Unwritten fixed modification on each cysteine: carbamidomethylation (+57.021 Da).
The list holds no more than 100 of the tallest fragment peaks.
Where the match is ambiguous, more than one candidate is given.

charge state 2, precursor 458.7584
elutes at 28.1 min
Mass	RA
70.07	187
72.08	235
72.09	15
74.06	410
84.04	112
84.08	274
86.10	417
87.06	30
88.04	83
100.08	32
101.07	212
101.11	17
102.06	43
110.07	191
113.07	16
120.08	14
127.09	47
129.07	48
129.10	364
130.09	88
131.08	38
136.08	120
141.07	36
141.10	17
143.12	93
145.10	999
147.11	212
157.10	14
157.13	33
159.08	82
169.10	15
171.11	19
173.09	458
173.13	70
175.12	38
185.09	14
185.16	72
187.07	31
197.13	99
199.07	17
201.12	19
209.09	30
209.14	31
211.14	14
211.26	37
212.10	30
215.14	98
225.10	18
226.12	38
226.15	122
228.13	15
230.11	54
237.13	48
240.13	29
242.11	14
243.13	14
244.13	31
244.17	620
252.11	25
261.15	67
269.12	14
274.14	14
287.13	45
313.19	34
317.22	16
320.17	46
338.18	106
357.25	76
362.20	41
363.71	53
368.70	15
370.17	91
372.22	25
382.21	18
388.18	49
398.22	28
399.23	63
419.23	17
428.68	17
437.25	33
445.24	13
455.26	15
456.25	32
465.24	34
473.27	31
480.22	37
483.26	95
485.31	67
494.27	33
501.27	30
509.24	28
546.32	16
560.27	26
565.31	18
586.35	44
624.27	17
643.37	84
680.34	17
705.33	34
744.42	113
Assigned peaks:
y1	147.11
y2	244.17
y3	357.25
y5	485.31
y6	586.35
y7	643.37
y8	744.42
b2	173.09
b3	274.14
b7	560.27
y1-H2O	129.10
y1-NH3	130.09
y2-H2O	226.15
y7-H2O^2	313.19
y8-H2O^2	363.71
y9-H2O^2	399.23
a1	74.06
a2	145.10
internal GA-CO	101.07
internal GA	129.07
internal TG-CO	131.08
internal TG-H2O	141.07
internal TG	159.08
internal LP	211.14
internal ATG-H2O	212.10
internal ATG	230.11
internal GTGA	287.13
P immonium	70.07
K-NH3 immonium	84.08
L/I immonium	86.10
K immonium	101.11
Peptide call: TATGTGALPK (99%)
Elemental formula: C39H69N11O14
Matched intensity: 64%
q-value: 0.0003
Residues whose order the peaks leave open: T1-A2, G6-A7

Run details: Sample details: organism: human gut metagenome; material: feces. Cleavage enzyme: trypsin. Note that the instrument was Q Exactive HF.